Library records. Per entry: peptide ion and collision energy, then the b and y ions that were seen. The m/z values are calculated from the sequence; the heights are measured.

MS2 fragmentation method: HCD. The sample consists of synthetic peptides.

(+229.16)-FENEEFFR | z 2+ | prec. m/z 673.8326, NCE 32
175.119, 60% y1; 322.187, 8% y2; 377.239, 22% b1; 469.256, 36% y3; 506.281, 23% b2; 598.298, 30% y4
620.324, 19% b3; 727.341, 7% y5; 749.367, 48% b4; 841.384, 28% y6; 878.409, 100% b5; 970.427, 25% y7
1025.478, 60% b6; 1172.546, 28% b7

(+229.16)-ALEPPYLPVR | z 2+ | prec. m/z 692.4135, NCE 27
175.119, 17% y1; 301.207, 21% b1; 371.240, 6% y3; 414.291, 20% b2; 421.250, 2% y7^2+; 484.324, 2% y4
543.334, 90% b3; 640.387, 5% b4; 744.440, 3% y6; 841.493, 100% y7; 900.503, 11% b6; 970.536, 14% y8
1013.587, 24% b7; 1083.620, 16% y9; 1209.708, 7% b9

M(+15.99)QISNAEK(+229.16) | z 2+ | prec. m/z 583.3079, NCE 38
276.101, 63% b2; 376.276, 42% y1; 389.185, 37% b3; 476.217, 3% b4; 505.318, 37% y2; 576.355, 30% y3
690.398, 30% y4; 777.430, 100% y5; 890.514, 34% y6; 1018.573, 3% y7

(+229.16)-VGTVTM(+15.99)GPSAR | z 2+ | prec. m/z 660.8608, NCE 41
175.119, 100% y1; 244.135, 2% y5^2+; 246.156, 19% y2; 329.239, 66% b1; 333.188, 3% y3; 386.260, 31% b2
430.241, 20% y4; 487.262, 24% y5; 487.308, 47% b3; 586.376, 66% b4; 634.298, 2% y6; 687.424, 68% b5
834.459, 8% b6; 891.481, 10% b7; 992.483, 7% y10

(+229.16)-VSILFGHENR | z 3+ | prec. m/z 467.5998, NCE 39
175.119, 31% y1; 278.135, 36% y4^2+; 289.162, 27% y2; 306.646, 11% y5^2+; 329.239, 20% b1; 380.180, 6% y6^2+
416.271, 100% b2; 418.204, 27% y3; 529.355, 93% b3; 555.263, 20% y4; 612.285, 55% y5; 642.439, 48% b4
759.353, 45% y6; 789.507, 7% b5; 846.529, 6% b6; 872.437, 8% y7

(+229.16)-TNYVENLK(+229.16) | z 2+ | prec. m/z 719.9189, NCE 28
331.218, 69% b1; 376.276, 100% y1; 445.261, 45% b2; 489.360, 27% y2; 603.403, 73% y3; 608.324, 59% b3
707.393, 71% b4; 732.445, 97% y4; 831.514, 44% y5; 836.435, 58% b5; 950.478, 34% b6; 994.577, 26% y6
1063.562, 29% b7; 1108.620, 23% y7

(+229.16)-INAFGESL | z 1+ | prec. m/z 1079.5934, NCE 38
219.134, 4% y2; 343.254, 57% b1; 457.297, 100% b2; 528.334, 60% b3; 552.266, 1% y5; 675.403, 23% b4
732.424, 18% b5; 861.467, 14% b6; 948.499, 4% b7

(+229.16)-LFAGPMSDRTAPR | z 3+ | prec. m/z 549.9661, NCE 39
175.119, 28% y1; 272.172, 13% y2; 300.682, 54% y5^2+; 343.209, 12% y3; 343.254, 33% b1; 401.712, 2% y7^2+
444.257, 24% y4; 490.323, 33% b2; 515.759, 6% y9^2+; 544.269, 18% y10^2+; 561.360, 24% b3; 579.788, 17% y11^2+
600.358, 8% y5; 602.821, 9% b9^2+; 618.381, 100% b4; 653.322, 41% y12^2+; 688.863, 11% b11^2+; 737.390, 8% b12^2+
846.474, 5% b6; 1048.533, 4% b8; 1158.568, 1% y11

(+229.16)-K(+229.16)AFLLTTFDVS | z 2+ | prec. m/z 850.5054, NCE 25
205.118, 1% y2; 516.354, 6% b5^2+; 566.878, 6% b6^2+; 587.428, 1% b1; 617.402, 12% b7^2+; 690.936, 10% b8^2+
748.450, 100% b9^2+; 797.984, 69% b10^2+; 918.618, 2% b4; 1031.702, 2% b5; 1132.749, 2% b6

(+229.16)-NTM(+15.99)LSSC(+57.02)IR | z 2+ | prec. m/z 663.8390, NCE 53
175.119, 100% y1; 288.203, 23% y2; 344.213, 48% b1; 445.261, 53% b2; 448.234, 13% y3; 535.266, 22% y4
592.296, 11% b3; 622.298, 8% y5; 735.382, 4% y6; 792.412, 35% b5

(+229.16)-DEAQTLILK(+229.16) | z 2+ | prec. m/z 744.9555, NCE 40
345.197, 88% b1; 376.276, 100% y1; 474.240, 82% b2; 489.360, 72% y2; 545.277, 47% b3; 602.444, 34% y3
673.335, 57% b4; 715.528, 16% y4; 774.383, 54% b5; 816.576, 14% y5; 887.467, 40% b6; 944.634, 4% y6
1000.551, 19% b7; 1015.671, 4% y7; 1113.635, 4% b8; 1144.714, 2% y8

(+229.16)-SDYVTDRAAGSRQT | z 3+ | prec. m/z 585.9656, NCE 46
120.066, 10% y1; 248.124, 2% y2; 317.202, 8% b1; 404.225, 2% y3; 423.731, 15% y8^2+; 432.229, 100% b2
481.244, 2% y9^2+; 533.772, 6% b7^2+; 548.279, 22% y5; 569.291, 2% b8^2+; 595.292, 62% b3; 604.809, 2% b9^2+
619.316, 18% y6; 633.320, 5% b10^2+; 662.834, 19% y12^2+; 676.836, 7% b11^2+; 690.353, 15% y7; 694.361, 21% b4
754.886, 3% b12^2+; 795.409, 5% b5; 910.436, 12% b6

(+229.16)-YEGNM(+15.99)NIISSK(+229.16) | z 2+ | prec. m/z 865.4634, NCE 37
376.276, 57% y1; 393.234, 65% b1; 463.308, 52% y2; 522.276, 60% b2; 550.340, 100% y3; 579.298, 18% b3
663.424, 51% y4; 693.341, 34% b4; 776.508, 11% y5; 840.376, 3% b5; 890.551, 8% y6; 954.419, 7% b6
1067.503, 5% b7; 1180.587, 3% b8; 1208.651, 2% y9; 1267.619, 1% b9

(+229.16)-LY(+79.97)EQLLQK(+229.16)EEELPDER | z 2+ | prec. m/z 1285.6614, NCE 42
175.119, 31% y1; 304.162, 100% y2; 343.254, 25% b1; 419.188, 2% y3; 516.241, 16% y4; 586.284, 7% b2
629.325, 17% y5; 715.327, 12% b3; 758.368, 7% y6; 842.460, 2% b9^2+; 843.385, 16% b4; 887.411, 8% y7
906.981, 2% b10^2+; 956.469, 10% b5; 971.502, 3% b11^2+; 1016.453, 3% y8; 1069.553, 6% b6; 1197.612, 4% b7
1198.606, 3% b15^2+; 1373.711, 3% y9; 1501.770, 2% y10; 1614.854, 4% y11; 1727.938, 1% y12